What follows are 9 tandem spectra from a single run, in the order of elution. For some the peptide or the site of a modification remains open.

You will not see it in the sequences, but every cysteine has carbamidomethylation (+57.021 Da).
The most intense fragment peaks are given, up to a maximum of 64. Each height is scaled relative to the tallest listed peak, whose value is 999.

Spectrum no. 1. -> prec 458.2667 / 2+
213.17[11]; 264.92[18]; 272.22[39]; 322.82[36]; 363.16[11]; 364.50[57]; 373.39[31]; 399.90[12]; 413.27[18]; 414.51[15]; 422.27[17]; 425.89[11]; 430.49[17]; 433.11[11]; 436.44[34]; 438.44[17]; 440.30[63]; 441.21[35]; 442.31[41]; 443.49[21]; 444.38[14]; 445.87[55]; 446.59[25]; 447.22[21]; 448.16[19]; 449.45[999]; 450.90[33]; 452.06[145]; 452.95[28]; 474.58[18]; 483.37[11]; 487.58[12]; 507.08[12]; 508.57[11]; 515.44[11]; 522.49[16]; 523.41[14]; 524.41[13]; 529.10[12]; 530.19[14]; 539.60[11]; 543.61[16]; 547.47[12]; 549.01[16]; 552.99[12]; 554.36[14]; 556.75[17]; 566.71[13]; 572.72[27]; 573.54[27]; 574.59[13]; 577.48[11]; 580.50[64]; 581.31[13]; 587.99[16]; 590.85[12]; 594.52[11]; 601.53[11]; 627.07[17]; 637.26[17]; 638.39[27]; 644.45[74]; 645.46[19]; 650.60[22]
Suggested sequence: LGTPALTSR (prob. 30%); else none of these (prob. 70%)
Interpreted peaks: 272.22 = b3; 322.82 = y6(2+); 373.39 = y7(2+); 440.30 = b5; 449.45 = precursor-H2O(2+); 644.45 = y6; 645.46 = y6 iso1

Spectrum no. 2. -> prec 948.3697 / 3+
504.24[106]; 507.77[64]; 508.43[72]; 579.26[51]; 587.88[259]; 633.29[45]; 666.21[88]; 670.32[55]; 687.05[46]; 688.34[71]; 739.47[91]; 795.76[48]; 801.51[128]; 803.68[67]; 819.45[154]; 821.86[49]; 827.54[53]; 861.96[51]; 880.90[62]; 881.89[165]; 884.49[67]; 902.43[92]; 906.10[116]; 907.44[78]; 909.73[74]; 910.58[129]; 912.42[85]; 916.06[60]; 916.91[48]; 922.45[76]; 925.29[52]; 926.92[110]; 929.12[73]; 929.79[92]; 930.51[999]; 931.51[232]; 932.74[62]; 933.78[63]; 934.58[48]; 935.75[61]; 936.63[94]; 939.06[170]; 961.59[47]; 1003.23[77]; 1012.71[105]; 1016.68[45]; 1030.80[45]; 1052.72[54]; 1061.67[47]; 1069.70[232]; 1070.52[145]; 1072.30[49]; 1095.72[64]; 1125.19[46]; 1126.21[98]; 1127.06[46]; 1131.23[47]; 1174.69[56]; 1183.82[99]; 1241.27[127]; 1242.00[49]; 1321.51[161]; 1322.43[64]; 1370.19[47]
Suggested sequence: not identified

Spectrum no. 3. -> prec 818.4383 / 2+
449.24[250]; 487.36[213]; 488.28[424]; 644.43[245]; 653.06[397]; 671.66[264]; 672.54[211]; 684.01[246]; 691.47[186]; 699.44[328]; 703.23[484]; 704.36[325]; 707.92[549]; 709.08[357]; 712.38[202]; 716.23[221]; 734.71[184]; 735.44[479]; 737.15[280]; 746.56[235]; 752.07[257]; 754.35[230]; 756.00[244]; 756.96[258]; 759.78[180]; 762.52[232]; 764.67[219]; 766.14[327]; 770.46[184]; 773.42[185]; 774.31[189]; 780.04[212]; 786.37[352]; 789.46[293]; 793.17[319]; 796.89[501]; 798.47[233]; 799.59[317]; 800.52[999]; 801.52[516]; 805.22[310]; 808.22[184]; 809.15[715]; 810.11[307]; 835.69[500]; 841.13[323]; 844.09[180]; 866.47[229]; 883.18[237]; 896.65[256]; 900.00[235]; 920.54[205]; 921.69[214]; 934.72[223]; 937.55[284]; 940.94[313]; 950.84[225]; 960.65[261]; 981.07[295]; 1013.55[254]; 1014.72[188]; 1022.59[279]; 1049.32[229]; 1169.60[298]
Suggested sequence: AVVVNAAQLASYSQSK (prob. 30%); else RRAPGEGAAAPQGELR (prob. 5%); else none of these (prob. 65%)
Different peptides fit this precursor.
Interpreted peaks, taking the likeliest candidate: 449.24 = y4; 684.01 = y13(2+); 699.44 = y6; 735.44 = b8-H2O; 770.46 = y7; 809.15 = precursor-H2O(2+); 866.47 = b9; 920.54 = b10-NH3; 937.55 = b10; 1169.60 = b12-H2O

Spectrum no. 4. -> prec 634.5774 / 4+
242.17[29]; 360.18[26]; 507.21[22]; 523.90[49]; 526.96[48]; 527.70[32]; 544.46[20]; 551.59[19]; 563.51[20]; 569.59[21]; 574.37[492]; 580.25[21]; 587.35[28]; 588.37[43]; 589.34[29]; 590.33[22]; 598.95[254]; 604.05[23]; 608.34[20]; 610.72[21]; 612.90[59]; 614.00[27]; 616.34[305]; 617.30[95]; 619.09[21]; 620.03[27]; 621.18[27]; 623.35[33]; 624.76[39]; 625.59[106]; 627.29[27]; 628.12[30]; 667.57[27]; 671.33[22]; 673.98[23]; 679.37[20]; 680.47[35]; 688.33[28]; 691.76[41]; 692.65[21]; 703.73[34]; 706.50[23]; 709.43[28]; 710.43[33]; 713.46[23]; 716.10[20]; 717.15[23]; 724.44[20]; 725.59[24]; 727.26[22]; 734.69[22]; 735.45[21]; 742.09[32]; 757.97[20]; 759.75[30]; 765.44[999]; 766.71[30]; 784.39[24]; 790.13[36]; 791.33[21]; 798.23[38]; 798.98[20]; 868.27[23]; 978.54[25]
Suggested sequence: not identified

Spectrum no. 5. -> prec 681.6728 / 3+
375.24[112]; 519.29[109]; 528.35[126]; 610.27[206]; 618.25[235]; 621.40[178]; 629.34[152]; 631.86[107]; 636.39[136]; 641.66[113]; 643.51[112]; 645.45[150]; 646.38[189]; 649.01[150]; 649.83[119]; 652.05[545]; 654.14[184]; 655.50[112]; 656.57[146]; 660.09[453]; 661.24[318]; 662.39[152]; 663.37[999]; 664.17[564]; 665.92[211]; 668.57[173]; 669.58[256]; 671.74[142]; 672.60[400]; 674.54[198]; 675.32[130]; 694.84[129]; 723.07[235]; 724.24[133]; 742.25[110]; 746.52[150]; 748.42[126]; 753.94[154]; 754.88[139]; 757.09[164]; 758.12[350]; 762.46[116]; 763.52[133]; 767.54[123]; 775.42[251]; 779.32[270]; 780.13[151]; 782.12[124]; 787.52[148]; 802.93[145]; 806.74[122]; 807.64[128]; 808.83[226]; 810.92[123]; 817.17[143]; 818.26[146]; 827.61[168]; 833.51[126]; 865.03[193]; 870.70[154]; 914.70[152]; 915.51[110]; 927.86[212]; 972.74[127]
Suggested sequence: unidentified

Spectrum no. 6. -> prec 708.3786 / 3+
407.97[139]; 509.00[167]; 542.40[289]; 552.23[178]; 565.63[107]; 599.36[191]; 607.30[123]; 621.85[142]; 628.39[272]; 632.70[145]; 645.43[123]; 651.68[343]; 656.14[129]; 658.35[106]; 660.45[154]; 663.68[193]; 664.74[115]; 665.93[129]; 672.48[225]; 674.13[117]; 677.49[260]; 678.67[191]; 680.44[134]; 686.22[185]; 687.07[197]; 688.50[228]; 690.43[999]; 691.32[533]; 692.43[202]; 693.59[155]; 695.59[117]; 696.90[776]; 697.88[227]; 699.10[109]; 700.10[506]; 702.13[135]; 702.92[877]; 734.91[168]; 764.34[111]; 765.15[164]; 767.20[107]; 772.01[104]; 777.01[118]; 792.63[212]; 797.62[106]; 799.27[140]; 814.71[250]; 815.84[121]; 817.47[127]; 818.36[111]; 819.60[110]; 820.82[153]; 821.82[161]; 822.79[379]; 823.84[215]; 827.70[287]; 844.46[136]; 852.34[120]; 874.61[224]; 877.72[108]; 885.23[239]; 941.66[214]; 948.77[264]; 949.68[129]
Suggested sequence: no peptide assigned

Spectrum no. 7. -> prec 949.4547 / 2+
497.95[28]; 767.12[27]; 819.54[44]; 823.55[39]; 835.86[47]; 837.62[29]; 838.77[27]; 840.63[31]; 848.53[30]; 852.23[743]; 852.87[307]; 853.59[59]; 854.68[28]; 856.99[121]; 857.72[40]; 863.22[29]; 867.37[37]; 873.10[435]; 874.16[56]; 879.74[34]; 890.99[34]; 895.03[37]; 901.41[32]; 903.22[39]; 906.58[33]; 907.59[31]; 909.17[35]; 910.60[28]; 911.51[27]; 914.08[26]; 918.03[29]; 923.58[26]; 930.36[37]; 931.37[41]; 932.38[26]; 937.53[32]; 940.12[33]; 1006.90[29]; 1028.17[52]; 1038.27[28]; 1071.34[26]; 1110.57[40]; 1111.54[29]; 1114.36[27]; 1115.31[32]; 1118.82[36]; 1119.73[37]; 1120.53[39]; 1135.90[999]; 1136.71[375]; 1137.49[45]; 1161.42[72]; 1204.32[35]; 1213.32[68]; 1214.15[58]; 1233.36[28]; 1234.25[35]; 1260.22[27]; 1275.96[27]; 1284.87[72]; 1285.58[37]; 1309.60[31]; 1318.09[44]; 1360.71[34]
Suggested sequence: no confident match

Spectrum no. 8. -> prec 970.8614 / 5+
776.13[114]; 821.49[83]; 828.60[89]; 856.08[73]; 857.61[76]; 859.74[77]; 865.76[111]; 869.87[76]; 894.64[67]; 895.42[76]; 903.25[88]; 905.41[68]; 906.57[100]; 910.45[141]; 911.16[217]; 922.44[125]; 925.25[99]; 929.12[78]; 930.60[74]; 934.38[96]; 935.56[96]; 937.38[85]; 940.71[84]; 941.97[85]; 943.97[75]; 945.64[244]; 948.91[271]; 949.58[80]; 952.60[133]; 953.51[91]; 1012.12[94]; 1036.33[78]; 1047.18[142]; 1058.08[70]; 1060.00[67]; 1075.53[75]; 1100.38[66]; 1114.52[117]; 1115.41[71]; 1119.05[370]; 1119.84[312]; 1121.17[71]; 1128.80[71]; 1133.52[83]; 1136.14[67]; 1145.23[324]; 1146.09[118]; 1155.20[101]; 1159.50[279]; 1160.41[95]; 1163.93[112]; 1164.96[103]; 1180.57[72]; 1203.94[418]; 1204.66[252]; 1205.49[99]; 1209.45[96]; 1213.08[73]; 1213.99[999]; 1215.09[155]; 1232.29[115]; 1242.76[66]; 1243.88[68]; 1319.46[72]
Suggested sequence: none found

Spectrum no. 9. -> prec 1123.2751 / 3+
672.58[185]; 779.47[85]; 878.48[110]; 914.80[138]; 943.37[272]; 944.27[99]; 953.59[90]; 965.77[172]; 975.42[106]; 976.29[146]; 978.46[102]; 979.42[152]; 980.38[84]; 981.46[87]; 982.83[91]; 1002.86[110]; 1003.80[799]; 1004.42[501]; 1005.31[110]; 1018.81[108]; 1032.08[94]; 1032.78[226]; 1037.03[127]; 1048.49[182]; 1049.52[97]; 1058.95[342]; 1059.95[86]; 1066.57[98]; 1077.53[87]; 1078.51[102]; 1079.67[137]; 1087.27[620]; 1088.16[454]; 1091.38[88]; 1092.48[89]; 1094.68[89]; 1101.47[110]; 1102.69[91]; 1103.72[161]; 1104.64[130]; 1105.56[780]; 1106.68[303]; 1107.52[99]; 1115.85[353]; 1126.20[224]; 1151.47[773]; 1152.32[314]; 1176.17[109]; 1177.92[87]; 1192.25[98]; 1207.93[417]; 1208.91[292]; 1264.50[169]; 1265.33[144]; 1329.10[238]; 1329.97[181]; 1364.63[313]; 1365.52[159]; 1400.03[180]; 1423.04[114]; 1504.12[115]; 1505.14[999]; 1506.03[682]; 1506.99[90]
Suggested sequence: unidentified

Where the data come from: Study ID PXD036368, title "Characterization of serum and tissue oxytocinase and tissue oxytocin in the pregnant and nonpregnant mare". organism=Equus caballus. The peptides come from proteins digested with trypsin. These spectra were measured on Orbitrap Fusion. Fragment tolerance: 0.5 m/z.